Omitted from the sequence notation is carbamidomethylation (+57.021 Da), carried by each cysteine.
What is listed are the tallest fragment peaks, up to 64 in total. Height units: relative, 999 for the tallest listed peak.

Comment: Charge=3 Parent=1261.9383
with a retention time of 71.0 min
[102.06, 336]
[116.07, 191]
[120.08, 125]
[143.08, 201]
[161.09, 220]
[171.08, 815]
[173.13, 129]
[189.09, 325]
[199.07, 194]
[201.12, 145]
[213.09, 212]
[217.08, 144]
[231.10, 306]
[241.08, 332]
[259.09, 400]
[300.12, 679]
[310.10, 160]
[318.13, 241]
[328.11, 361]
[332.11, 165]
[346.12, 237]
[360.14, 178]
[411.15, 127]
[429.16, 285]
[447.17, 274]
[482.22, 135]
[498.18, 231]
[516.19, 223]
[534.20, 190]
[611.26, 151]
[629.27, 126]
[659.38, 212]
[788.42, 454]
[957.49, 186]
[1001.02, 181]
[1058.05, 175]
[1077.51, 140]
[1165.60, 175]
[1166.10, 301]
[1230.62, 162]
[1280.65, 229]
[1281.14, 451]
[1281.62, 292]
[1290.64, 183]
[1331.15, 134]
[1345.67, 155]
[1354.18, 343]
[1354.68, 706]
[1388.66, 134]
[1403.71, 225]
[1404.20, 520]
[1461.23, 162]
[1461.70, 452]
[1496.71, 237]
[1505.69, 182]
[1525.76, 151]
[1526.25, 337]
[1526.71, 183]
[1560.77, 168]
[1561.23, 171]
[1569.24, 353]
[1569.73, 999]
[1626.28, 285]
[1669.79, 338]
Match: STEESLSEDVFTESELSPIREELVSSDELRQDK
ID confidence: 0.99
Mass error: +1.9 ppm | Bond coverage: 16 of 32 | Protein: Oxidation resistance protein 1 (OXR1, Q8N573) | Taxon: Homo sapiens | Observed mass: 3782.793 Da
Identified fragments:
102.06,Imm-E
120.08,Imm-F
161.09,a2
171.08,b2-H2O
189.09,b2
300.12,b3-H2O
318.13,b3
328.11,int. EES-H2O
332.11,int. SED
346.12,int. EES
360.14,int. TEE
429.16,b4-H2O
447.17,b4
516.19,b5-H2O
534.20,b5
629.27,b6-H2O
659.38,y5
788.42,y6
957.49,y16++
1001.02,y17++
1077.51,y9
1165.60,y20++
1166.10,y20++ iso1
1280.65,y22++
1345.67,y23-NH3++
1354.18,y23++
1354.68,y23++ iso1
1388.66,b25-H2O++
1403.71,y24++
1404.20,y24++ iso1
1461.23,y25++
1525.76,y26++
1560.77,y27-NH3++
1569.24,y27++
1569.73,y27++ iso1

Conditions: Species of origin: Homo sapiens. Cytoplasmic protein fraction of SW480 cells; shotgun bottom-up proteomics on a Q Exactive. Sample details: strain: SW480; material: cells; health: colon carcinoma; treatment: KP1339; extract: cytoplasmic fraction; method: Q Exactive shotgun proteomics. Protease for the digest: trypsin. Spectra were acquired by HCD fragmentation.